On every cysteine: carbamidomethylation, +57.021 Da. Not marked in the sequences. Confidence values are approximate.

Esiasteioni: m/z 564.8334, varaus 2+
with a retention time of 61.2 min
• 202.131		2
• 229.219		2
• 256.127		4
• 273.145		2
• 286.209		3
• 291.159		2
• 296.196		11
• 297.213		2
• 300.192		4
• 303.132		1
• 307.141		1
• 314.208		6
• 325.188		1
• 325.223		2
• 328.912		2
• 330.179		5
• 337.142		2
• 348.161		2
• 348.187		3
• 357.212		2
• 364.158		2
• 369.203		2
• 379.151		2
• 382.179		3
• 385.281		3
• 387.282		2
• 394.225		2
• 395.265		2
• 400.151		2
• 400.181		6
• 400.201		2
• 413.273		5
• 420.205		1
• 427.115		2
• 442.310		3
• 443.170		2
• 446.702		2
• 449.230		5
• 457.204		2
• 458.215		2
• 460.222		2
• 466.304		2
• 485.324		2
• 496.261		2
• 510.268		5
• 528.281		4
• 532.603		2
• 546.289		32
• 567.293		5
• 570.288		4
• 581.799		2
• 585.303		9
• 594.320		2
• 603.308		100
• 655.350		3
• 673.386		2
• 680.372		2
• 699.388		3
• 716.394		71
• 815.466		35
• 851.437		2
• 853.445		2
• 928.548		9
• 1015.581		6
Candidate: LSIVIGPTGSGK
Probability correct: 0.99
Mods: none
Calculated mass: 1127.6550 Da
Mass error: -2.5 ppm
Share of listed intensity explained: 78%
Backbone bonds with an ion: 8 of 11
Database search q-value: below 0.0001
Observed mass: 1127.652 Da
Stretches of unproven order: G9-K12
Fragment assignments:
• 202.131		2 = ?
• 229.219		2 = ?
• 256.127		4 = internal-GPT
• 273.145		2 = ?
• 286.209		3 = a3
• 291.159		2 = ?
• 296.196		11 = b3-H2O
• 297.213		2 = ?
• 300.192		4 = internal-SIV
• 303.132		1 = internal-TGSG
• 307.141		1 = ?
• 314.208		6 = b3
• 325.188		1 = ?
• 325.223		2 = ?
• 328.912		2 = ?
• 330.179		5 = y4-H2O
• 337.142		2 = ?
• 348.161		2 = ?
• 348.187		3 = y4
• 357.212		2 = ?
• 364.158		2 = ?
• 369.203		2 = ?
• 379.151		2 = ?
• 382.179		3 = ?
• 385.281		3 = a4
• 387.282		2 = ?
• 394.225		2 = ?
• 395.265		2 = b4-H2O
• 400.151		2 = ?
• 400.181		6 = internal-PTGSG
• 400.201		2 = ?
• 413.273		5 = b4
• 420.205		1 = ?
• 427.115		2 = ?
• 442.310		3 = ?
• 443.170		2 = ?
• 446.702		2 = ?
• 449.230		5 = y5
• 457.204		2 = ?
• 458.215		2 = ?
• 460.222		2 = ?
• 466.304		2 = ?
• 485.324		2 = ?
• 496.261		2 = ?
• 510.268		5 = ?
• 528.281		4 = y6-H2O
• 532.603		2 = ?
• 546.289		32 = y6
• 567.293		5 = ?
• 570.288		4 = ?
• 581.799		2 = ?
• 585.303		9 = y7-H2O
• 594.320		2 = ?
• 603.308		100 = y7
• 655.350		3 = ?
• 673.386		2 = ?
• 680.372		2 = ?
• 699.388		3 = ?
• 716.394		71 = y8
• 815.466		35 = y9
• 851.437		2 = ?
• 853.445		2 = ?
• 928.548		9 = y10
• 1015.581		6 = y11

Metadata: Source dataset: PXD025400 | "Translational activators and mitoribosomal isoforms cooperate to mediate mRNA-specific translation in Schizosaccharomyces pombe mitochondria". Sample from Schizosaccharomyces pombe 927. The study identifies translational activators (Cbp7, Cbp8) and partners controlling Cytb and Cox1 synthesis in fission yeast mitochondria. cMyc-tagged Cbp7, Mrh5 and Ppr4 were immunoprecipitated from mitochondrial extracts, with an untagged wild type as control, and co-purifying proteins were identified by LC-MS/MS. Sample details: material: mitochondria; extract: anti-cMyc immunoprecipitate. The digest was prepared with trypsin. The instrument in this experiment was timsTOF Pro.